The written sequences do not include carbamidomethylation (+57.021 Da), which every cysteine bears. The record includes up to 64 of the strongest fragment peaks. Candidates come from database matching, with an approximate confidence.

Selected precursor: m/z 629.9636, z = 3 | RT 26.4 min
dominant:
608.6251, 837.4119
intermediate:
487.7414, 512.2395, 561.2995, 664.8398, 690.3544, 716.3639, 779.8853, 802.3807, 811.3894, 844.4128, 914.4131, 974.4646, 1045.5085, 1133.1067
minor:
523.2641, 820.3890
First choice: HEGATVTM[Oxidation]AHFESAIDR
Estimated confidence: probable, 90%
Precursor error: +5.7 ppm; Matched intensity: 71%; Bond coverage: 6 of 16; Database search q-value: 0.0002
Labelled peaks: 837.4119 (y7), 974.4646 (y8), 811.3894 (y15²⁺), 1045.5085 (y9), 690.3544 (y6), 487.7414 (y8²⁺), 561.2995 (y5), 914.4131 (b9), 802.3807 (y15-H2O²⁺), 820.3890 (y7-NH3), 523.2641 (y9²⁺)

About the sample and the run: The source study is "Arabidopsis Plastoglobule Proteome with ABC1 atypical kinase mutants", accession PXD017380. Organism(s): Arabidopsis thaliana. The sample: strain: Col-0; time: 2.5 weeks growth; medium: soil, 16 hour photoperiod. The protease used was trypsin. The data come from Q Exactive.